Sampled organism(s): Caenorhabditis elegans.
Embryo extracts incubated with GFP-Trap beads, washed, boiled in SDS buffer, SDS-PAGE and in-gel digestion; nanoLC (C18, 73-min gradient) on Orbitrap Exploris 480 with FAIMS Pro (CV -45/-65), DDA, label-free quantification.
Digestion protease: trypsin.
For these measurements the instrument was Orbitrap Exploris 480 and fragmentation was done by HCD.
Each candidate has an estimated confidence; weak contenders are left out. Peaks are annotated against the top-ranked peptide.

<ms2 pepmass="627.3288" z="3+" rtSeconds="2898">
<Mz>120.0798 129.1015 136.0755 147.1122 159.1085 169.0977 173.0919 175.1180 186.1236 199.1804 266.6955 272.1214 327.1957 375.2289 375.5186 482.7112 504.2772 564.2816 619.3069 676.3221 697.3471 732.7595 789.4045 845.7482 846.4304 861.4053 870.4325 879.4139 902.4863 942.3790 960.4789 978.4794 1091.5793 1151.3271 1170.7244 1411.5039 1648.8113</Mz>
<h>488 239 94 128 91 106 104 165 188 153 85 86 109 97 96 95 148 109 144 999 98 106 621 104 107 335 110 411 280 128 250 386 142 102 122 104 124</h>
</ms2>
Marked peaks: 175.1180 (y1+ +R); 375.2289 (y3+ +IS); 504.2772 (y4+ +E); 619.3069 (y5+ +D); 676.3221 (y6+ +G); 789.4045 (y7+ +I); 902.4863 (y8+ +L); 564.2816 (b5+); 879.4139 (b8+ +IDS); 978.4794 (b9+ +V); 1091.5793 (b10+ +L); 861.4053 (b8-H2O+); 960.4789 (b9-H2O+)
Ranked matches:
1. HPETVIDSVLIGDEISR: confident, 99%
Modified residues: none; Theoretical neutral mass: 1878.9687 Da; Precursor error: -2.2 ppm; Bond coverage: 9 of 16; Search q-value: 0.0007; Source protein: PHD-type domain-containing protein (athp-1, Q18605); Residues: 266-282